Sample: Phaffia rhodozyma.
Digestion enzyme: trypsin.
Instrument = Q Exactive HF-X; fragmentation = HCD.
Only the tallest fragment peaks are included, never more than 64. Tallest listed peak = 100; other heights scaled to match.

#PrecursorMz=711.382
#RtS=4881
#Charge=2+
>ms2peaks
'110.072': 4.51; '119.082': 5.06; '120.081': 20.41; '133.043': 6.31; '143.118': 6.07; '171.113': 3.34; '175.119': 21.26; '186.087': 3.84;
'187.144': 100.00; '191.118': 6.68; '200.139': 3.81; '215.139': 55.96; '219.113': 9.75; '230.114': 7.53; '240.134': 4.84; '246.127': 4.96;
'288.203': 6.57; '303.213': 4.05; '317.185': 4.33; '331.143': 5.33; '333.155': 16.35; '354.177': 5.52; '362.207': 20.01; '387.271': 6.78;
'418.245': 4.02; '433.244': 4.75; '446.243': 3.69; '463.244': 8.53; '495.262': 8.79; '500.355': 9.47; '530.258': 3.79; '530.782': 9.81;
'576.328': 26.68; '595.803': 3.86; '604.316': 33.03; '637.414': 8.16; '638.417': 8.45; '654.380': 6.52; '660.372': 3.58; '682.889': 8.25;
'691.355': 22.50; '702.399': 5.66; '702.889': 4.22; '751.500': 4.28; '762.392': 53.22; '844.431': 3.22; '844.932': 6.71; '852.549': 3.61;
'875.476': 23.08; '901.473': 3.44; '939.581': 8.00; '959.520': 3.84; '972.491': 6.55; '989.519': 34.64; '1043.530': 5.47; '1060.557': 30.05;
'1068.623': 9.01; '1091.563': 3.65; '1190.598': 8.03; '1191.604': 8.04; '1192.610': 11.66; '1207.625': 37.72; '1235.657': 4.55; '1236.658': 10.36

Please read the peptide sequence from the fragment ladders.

The 2+ precursor at m/z 711.382 corresponds to a neutral mass of 1420.749 Da.

The y series goes from the C-terminus, and its starting value is water plus a proton (19.018):
y1 175.119: +156.101 = R
y2 303.213: +128.094 = K
y3 463.244: +160.031 = C(+57.02)
y4 576.328: +113.084 = L/I
y5 691.355: +115.027 = D
y6 762.392: +71.037 = A
y7 875.476: +113.084 = L/I
y8 989.519: +114.043 = N
y9 1060.557: +71.038 = A
y10 1207.625: +147.068 = F
Step from the last y ion to MH+: 214.13 = possibly L/I + T (order not shown)

b ladder, starting at 1.007 for a proton, read from the N-terminus:
b2 215.139: +214.132 = possibly L/I + T (order not shown)
b3 362.207: +147.068 = F
b4 433.244: +71.037 = A
b6 660.372: +227.128 = possibly A + R, or L/I + N, or Q + V (order not shown)
b(n) 959.520: +299.148 = possibly L/I + W (order not shown)
From the end of the b ladder to the whole peptide (MH+, less water): 444.23 = an unread stretch

Partial sequence: <214.132>FANLADLC[Carbamidomethyl]KR. Leu and Ile weigh the same, so both are written L.

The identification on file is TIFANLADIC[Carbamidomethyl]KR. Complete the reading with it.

Gap 214.132 -> TI (214.132)
Its calculated mass is 1420.750 Da, and the precursor gives 1420.749.

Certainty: confident, 99%
Fragment annotation: 175.119 y1; 303.213 y2; 463.244 y3; 576.328 y4; 691.355 y5; 762.392 y6; 875.476 y7; 989.519 y8; 495.262 y8^2; 1060.557 y9; 530.782 y9^2; 1207.625 y10; 604.316 y10^2; 215.139 b2; 362.207 b3; 433.244 b4; 660.372 b6; 959.520 b9; 972.491 y8-NH3; 1043.530 y9-NH3; 1190.598 y10-NH3; 595.803 y10-NH3^2; 530.258 b5-NH3; 187.144 a2; 186.087 int(AN); 191.118 int(FA-CO); 219.113 int(FA); 333.155 int(FAN); 446.243 int(IFAN); 120.081 imm(F); 133.043 imm(C(cam)); 1191.604 y10-NH3 isotope; 1192.610 y10-NH3 2nd isotope